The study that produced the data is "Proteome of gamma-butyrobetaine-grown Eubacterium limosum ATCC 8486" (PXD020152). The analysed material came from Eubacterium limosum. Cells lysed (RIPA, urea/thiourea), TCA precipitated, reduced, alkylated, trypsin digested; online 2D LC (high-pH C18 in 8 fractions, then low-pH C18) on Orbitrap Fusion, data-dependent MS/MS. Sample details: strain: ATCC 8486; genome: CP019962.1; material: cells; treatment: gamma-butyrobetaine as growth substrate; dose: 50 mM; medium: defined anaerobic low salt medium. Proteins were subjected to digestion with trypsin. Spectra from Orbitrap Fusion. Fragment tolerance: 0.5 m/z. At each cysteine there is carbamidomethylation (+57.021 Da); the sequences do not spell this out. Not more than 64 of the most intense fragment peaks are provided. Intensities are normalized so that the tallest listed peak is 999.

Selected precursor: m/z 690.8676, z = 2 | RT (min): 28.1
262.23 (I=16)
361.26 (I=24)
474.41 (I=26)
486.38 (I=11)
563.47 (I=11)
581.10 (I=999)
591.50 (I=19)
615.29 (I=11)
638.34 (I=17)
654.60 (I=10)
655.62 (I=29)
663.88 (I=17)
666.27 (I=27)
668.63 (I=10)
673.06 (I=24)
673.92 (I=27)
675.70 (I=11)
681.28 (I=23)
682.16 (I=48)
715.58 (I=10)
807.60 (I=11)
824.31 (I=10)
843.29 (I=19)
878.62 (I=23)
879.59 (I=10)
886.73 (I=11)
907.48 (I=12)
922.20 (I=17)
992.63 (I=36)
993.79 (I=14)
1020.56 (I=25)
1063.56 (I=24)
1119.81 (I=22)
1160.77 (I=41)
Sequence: GYPANYQIIVSR (confidence 99%)
Chemical formula: C63H97N17O18
Theoretical neutral mass: 1379.7197 Da
Share of listed intensity explained: 77%
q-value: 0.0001
Neutral mass: 1379.721 Da
Ion assignments:
262.23 (I=16) "y2"
361.26 (I=24) "none"
474.41 (I=26) "y4"
486.38 (I=11) "none"
563.47 (I=11) "none"
581.10 (I=999) "y10(2+)"
591.50 (I=19) "none"
615.29 (I=11) "none"
638.34 (I=17) "none"
654.60 (I=10) "none"
655.62 (I=29) "none"
663.88 (I=17) "none"
666.27 (I=27) "b6"
668.63 (I=10) "none"
673.06 (I=24) "none"
673.92 (I=27) "none"
675.70 (I=11) "none"
681.28 (I=23) "none"
682.16 (I=48) "precursor-H2O(2+)"
715.58 (I=10) "none"
807.60 (I=11) "none"
824.31 (I=10) "none"
843.29 (I=19) "none"
878.62 (I=23) "y7"
879.59 (I=10) "y7 isotope"
886.73 (I=11) "none"
907.48 (I=12) "b8"
922.20 (I=17) "none"
992.63 (I=36) "none"
993.79 (I=14) "none"
1020.56 (I=25) "b9"
1063.56 (I=24) "y9"
1119.81 (I=22) "b10"
1160.77 (I=41) "y10"